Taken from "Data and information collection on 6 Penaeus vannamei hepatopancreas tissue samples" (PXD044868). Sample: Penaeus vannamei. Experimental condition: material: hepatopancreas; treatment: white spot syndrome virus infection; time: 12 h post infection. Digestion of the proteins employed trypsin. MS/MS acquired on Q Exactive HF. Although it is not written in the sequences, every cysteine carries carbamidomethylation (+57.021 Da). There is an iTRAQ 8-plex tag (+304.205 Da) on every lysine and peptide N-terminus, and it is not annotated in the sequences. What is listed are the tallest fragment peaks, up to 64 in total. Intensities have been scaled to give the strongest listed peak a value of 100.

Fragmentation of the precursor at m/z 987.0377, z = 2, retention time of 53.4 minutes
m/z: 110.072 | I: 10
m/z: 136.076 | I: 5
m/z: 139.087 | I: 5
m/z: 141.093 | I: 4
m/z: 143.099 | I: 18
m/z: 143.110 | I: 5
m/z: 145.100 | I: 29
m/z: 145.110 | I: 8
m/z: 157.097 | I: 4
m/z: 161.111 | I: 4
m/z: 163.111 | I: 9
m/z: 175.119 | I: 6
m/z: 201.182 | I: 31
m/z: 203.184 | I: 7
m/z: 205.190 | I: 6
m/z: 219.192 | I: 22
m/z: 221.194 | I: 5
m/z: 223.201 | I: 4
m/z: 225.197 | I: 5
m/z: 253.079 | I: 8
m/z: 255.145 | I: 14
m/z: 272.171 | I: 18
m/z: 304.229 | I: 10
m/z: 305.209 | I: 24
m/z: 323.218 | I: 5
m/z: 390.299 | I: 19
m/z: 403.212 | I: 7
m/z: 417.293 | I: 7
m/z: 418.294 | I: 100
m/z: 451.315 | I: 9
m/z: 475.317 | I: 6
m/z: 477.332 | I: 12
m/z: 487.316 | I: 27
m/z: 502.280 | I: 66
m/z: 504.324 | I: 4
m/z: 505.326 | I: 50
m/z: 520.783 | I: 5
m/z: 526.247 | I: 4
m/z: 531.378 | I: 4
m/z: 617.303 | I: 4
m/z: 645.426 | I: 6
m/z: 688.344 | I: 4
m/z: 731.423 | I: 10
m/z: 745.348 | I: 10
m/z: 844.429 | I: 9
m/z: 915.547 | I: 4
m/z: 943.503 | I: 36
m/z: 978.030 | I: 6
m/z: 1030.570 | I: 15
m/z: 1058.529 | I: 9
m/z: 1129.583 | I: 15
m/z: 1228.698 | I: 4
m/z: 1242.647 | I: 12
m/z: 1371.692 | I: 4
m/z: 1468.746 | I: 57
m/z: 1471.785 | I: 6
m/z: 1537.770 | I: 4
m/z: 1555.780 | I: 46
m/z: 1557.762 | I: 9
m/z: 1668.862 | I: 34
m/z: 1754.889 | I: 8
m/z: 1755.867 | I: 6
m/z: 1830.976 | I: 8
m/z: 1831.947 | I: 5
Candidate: LSPELADVVGADVMPR [secure, 99%]
Formula: C79[13C]7H145N22[15N]O27S; Theoretical neutral mass: 1972.0606 Da; Precursor mass error: +0.1 ppm; Matched intensity: 61%; Protein: Activation factor subunit spp27 (C7M84_007448, A0A423TC50); Position in protein: 146-161; Order not shown by the fragments: L5-A6
Marked peaks: 157.10 internal VG; 175.12 y1; 255.15 y2-NH3; 272.17 y2; 390.30 a1; 403.21 y3; 418.29 b1; 477.33 a2; 487.32 b2-H2O; 502.28 y4; 505.33 b2; 526.25 internal PELAD; 617.30 y5; 688.34 y6; 731.42 b4; 844.43 y8; 915.55 b6; 943.50 y9; 978.03 precursor-H2O++; 1030.57 b7; 1058.53 y10; 1228.70 b9; 1242.65 y12; 1371.69 y13; 1468.75 y14; 1471.79 b12; 1537.77 y15-H2O; 1555.78 y15